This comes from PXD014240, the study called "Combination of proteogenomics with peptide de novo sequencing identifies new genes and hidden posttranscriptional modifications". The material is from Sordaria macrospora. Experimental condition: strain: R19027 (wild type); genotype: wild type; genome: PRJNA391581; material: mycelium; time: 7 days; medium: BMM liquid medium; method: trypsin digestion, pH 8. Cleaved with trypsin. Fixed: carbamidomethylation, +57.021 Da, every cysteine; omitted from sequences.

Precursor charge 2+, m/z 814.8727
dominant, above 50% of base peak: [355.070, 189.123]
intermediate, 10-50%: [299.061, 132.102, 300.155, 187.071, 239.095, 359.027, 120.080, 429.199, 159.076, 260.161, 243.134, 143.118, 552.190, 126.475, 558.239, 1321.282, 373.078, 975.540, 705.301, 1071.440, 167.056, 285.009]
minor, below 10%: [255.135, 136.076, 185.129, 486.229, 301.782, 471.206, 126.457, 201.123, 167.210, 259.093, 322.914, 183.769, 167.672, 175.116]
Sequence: DALEEFSYDADLAGL (0.99)
Theoretical neutral mass: 1627.7253 Da
Error: +3.4 ppm
Matched intensity: 46%
Backbone bonds with an ion: 8 of 14
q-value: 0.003
Protein match: Uncharacterized protein (SMACR_12071, A0A8S8ZY69)
Taxon: Sordaria macrospora
Precursor neutral mass: 1627.731 Da
Order taken from the database: D1-A2, S7-L12
Fragment matches: y1 at 132.102, y2 at 189.123, y3 at 260.161, b2 at 187.071, b3 at 300.155, b4 at 429.199, b5 at 558.239, b6 at 705.301, a2 at 159.076, int AL at 185.129, int LE at 243.134, int EE at 259.093, immonium F at 120.080, immonium Y at 136.076